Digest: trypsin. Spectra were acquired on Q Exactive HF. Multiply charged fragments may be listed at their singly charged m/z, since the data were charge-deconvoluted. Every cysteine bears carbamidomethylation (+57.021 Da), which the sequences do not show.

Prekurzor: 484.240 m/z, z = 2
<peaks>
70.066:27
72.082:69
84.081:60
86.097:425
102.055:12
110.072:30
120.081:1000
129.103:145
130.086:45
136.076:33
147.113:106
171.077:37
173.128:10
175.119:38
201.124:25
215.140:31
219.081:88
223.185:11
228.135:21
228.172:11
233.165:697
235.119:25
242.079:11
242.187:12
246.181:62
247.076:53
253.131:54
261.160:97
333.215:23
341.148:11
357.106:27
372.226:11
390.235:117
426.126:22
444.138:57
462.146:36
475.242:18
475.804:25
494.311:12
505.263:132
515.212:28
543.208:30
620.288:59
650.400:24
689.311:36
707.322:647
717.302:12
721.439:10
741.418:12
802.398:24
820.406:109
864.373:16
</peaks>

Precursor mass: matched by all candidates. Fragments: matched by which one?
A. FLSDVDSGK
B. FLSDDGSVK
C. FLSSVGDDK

B fits best.

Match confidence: 99%
Fragment assignments: 120.081 = immonium F | 233.165 = a2 | 707.322 = y7 | 86.097 = immonium L/I | 129.103 = y1-H2O | 505.263 = y5 | 390.235 = y4 | 820.406 = y8 | 147.113 = y1 | 261.160 = b2 | 72.082 = immonium V | 246.181 = y2 | 84.081 = immonium K-NH3 | 620.288 = y6 | 130.086 = y1-NH3 | 689.311 = y7-H2O | 201.124 = internal-LS | 802.398 = y8-H2O | 333.215 = y3 | 228.172 = y2-H2O | 372.226 = y4-H2O | 173.128 = internal-LS-CO